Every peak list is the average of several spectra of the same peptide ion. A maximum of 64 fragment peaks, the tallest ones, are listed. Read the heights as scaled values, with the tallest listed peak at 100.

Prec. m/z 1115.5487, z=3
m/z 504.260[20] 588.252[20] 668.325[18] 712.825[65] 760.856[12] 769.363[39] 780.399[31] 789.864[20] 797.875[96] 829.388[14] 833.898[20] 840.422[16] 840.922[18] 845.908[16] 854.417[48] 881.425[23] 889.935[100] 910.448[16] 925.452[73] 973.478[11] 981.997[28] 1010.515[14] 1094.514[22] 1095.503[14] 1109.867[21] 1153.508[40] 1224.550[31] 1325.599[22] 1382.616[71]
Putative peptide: NSSAEVIQHGAC[+57.0215]LGLGLAALGTADEEIYEDIK - fairly confident
Formula: C143H230N38O52S | Intensity explained: 88% | Cleavages seen: 15 of 31 | Order not fixed by the main ion series: N1-V6, I7-Q8, H9-A11, C12-G14, D24-E26, I27-Y28, E29-K32
Assignments: 504.260 [y4], 588.252 [b6], 712.825 [b14 2+], 760.856 [b15-NH3 2+], 769.363 [b15 2+], 780.399 [y6], 797.875 [b16 2+], 829.388 [b8], 845.908 [b17-NH3 2+], 854.417 [b17 2+], 881.425 [b18-NH3 2+], 889.935 [b18 2+], 925.452 [b19 2+], 973.478 [b20-NH3 2+], 981.997 [b20 2+], 1010.515 [b21 2+], 1094.514 [b11], 1095.503 [b11 isotope], 1109.867 [p-NH3 3+], 1153.508 [y9], 1224.550 [y10], 1325.599 [y11], 1382.616 [y12]

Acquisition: Derived from Zea mays. Fragmentation mode: CID.